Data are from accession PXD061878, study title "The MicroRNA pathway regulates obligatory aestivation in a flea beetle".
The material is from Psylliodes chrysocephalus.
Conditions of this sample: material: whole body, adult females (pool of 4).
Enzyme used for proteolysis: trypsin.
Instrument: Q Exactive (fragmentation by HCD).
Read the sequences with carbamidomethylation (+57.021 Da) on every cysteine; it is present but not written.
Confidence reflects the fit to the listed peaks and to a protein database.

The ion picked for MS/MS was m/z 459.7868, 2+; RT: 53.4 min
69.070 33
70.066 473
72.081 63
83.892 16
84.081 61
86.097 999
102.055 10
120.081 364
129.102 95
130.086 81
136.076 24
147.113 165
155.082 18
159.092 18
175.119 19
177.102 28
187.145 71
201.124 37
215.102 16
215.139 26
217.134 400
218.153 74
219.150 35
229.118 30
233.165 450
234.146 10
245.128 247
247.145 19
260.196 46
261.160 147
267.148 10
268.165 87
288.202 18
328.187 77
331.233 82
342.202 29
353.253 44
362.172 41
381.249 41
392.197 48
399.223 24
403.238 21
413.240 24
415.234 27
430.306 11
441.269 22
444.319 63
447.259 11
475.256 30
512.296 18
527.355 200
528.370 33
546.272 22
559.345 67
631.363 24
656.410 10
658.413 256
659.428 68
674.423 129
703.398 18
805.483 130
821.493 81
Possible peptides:
#1 IFVDILAK [0.99]
Formula: C45H75N9O11
Precursor mass error: +0.5 ppm
Cleavages seen: 7 of 7
Organism: Psylliodes chrysocephalus
Measured neutral mass: 917.559 Da
Order not shown by the fragments: none
Explained peaks: y1+ 147.113, y2+ 218.153, y3+ 331.233, y4+ 444.319, y5+ 559.345, y6+ 658.413, y7+ 805.483, b2+ 261.160, b4+ 475.256, y1-H2O+ 129.102, y1-NH3+ 130.086, y2-NH3+ 201.124, a2+ 233.165, a4+ 447.259, int(VD) 215.102, int(FV-CO) 219.150, int(DI) 229.118, int(FV) 247.145, int(VDI) 328.187, int(DIL) 342.202, int(FVD) 362.172, int(DILA) 413.240, int(VDIL) 441.269, V immonium 72.081, K-NH3 immonium 84.081, L/I immonium 86.097, F immonium 120.081